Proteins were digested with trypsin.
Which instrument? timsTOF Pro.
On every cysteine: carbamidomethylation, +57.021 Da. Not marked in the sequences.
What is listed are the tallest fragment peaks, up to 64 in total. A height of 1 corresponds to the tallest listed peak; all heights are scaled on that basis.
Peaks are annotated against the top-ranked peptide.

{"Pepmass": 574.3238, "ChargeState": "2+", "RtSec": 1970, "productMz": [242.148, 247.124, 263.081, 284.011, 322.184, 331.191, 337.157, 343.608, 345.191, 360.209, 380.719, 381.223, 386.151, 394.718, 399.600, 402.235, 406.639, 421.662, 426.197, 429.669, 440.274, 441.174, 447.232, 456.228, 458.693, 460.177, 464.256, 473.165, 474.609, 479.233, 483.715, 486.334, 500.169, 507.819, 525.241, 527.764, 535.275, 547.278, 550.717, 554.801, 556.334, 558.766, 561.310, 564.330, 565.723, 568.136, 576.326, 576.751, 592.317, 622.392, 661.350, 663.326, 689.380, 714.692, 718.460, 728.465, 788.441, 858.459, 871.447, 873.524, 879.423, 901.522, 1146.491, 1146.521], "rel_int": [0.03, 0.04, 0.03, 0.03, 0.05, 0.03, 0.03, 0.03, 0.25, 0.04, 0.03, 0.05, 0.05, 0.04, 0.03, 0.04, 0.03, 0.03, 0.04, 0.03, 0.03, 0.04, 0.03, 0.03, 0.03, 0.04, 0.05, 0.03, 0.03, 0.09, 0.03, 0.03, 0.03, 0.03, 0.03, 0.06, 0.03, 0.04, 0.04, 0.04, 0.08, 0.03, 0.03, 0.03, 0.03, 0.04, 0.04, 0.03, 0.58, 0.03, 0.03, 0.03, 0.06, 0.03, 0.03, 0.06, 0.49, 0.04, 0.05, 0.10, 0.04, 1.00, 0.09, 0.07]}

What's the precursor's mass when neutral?
The calculation (m/z − 1.00728) × 2 returns 1146.633 Da.

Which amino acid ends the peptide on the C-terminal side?
The residue is aspartate (D).

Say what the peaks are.
ion	m/z
y2	247.124
b3	322.184
internal-HAAG	337.157
b8^2	345.191
y3	360.209
b9^2	394.718
b5	464.256
y5	556.334
b7	592.317
b8	689.380
b9	788.441
a10	873.524
b10	901.522

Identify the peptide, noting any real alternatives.
LAHAAGAPVLLD 0.98

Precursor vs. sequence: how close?
Calculated m/z 574.3271 implies an error of -5.8 ppm.

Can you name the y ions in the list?
y2, y3 and y5.